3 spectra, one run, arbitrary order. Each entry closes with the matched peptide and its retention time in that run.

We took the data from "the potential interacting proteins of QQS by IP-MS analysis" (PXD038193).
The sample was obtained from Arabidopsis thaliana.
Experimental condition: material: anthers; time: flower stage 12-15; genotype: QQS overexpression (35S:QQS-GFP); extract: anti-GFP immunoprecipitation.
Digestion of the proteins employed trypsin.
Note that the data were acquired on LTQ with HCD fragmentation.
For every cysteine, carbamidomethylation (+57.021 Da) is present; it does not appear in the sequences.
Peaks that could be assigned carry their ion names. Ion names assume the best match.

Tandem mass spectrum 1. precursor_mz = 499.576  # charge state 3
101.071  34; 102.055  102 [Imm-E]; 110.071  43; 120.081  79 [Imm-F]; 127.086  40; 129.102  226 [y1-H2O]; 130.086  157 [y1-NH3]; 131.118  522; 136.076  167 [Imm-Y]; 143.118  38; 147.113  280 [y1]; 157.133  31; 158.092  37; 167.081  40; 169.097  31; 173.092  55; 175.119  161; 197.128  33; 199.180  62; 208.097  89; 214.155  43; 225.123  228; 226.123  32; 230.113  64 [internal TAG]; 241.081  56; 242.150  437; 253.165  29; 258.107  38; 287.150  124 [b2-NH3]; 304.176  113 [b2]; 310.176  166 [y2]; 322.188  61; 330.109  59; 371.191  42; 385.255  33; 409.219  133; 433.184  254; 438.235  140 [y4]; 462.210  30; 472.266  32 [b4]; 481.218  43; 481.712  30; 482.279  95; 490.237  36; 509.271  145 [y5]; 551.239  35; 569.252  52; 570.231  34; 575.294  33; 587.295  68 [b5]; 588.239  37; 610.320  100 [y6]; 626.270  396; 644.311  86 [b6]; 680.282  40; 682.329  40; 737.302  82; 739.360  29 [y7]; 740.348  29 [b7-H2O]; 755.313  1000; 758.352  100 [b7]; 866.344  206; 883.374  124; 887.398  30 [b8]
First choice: FRPADGNETAGAYK
How sure: 99%
RT (min): 12.0

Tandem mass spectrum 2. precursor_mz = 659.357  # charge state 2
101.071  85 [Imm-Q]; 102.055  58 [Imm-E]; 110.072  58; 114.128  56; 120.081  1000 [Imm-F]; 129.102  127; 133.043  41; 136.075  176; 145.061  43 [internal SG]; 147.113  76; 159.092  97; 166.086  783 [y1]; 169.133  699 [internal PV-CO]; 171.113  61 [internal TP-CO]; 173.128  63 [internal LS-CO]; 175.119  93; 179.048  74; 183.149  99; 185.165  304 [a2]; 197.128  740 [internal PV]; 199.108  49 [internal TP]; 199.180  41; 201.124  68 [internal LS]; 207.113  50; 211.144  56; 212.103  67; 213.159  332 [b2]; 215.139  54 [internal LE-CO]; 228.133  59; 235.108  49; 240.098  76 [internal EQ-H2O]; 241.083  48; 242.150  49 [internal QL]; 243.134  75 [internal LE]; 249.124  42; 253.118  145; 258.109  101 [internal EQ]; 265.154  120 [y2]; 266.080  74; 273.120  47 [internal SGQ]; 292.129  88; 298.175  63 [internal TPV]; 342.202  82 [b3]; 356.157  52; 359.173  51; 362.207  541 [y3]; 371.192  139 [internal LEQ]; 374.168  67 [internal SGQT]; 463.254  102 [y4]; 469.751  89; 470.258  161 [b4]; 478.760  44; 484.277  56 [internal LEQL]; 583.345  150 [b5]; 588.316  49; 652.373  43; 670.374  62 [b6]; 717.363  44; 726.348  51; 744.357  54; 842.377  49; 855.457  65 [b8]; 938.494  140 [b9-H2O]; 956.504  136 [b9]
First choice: VLEQLSGQTPVF
How sure: 99%
RT (min): 46.0

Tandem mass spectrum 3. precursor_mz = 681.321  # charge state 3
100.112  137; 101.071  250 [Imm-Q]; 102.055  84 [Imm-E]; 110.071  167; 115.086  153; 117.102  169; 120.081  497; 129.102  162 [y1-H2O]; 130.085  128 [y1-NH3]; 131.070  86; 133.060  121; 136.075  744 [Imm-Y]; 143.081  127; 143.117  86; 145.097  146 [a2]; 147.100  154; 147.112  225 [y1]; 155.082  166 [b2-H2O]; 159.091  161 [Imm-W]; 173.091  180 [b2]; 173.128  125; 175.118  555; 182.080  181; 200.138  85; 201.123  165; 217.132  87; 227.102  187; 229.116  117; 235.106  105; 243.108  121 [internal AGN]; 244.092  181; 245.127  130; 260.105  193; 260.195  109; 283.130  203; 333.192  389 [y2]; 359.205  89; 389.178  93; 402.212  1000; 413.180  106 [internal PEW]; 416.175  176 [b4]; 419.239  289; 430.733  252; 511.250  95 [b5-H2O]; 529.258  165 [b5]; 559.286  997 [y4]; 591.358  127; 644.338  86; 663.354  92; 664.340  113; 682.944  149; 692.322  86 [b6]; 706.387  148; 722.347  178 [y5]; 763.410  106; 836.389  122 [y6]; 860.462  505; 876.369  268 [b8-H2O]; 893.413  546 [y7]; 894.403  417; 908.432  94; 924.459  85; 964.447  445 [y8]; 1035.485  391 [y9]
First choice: ATQDLYDSIAAGNYPEWK
How sure: 99%
RT (min): 48.2